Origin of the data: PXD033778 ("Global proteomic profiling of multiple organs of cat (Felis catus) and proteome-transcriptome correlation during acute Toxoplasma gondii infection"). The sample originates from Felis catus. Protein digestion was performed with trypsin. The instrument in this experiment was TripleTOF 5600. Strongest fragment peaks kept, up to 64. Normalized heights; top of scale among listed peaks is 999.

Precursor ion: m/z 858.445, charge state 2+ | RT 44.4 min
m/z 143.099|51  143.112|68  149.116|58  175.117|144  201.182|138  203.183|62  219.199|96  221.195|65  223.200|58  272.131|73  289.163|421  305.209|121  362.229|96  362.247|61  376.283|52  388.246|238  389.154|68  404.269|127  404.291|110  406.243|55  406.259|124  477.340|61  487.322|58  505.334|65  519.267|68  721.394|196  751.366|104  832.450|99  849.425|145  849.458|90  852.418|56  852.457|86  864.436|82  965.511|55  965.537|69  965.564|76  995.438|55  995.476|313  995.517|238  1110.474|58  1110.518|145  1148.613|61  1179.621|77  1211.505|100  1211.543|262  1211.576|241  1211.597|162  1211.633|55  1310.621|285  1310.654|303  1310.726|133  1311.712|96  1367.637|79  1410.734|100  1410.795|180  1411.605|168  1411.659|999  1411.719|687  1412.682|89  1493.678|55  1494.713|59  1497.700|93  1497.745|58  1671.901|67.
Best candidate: [iTRAQ8plex]-TVTDMLMTIC[Carbamidomethyl]AR (very high)
Bond coverage: 8 of 11 | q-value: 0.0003 | Protein match: Talin 1 (TLN1, A0ABI7X3Y4) | Location: 107-118 | Species: Felis catus
Annotation: y_8 = 995.48; y_11 = 1310.62; y_10 = 1211.54; b_4 = 721.39; precursor-H2O++ = 849.43; y_9 = 1110.52; y_1 = 175.12; b_1 = 406.26; tag ion = 305.21; y_6 = 751.37; b_5 = 852.46; y_7 = 864.44; b_8-H2O = 1179.62; b_6 = 965.54; y_4 = 519.27; y_3-NH3 = 389.15; b_2 = 505.33; a_2 = 477.34; b_2-H2O = 487.32